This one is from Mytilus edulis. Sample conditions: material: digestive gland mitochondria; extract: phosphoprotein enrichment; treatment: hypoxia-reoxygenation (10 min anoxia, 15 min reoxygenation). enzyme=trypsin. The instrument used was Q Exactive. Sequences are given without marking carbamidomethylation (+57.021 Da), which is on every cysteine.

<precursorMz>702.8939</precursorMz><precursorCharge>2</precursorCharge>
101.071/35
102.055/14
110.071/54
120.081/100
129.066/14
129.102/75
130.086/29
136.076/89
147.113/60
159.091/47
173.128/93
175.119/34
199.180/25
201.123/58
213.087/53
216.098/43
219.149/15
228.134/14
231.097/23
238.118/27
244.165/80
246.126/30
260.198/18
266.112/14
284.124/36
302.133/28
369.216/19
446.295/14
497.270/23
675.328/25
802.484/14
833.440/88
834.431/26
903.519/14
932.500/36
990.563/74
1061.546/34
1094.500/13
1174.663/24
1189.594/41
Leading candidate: ETALSTAVWSVLK [0.99]
Mods: none; Theoretical neutral mass: 1403.7660 Da; Explained intensity: 34%; Bonds covered: 8 of 12; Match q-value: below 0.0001; Protein match: Mitoguardin 2,Mitoguardin,Mitoguardin 1 (MEDL_7356, A0A8S3Q7U6); Measured neutral mass: 1403.773 Da; Residues whose order the peaks leave open: E1-T2, A7-W9, S10-V11
Fragment assignments: 102.06 a1, 129.10 y1-H2O, 130.09 y1-NH3, 147.11 y1, 159.09 immonium W, 213.09 b2-H2O, 231.10 b2, 260.20 y2, 284.12 b3-H2O, 302.13 b3, 446.30 y4, 802.48 y7, 903.52 y8, 990.56 y9, 1174.66 y11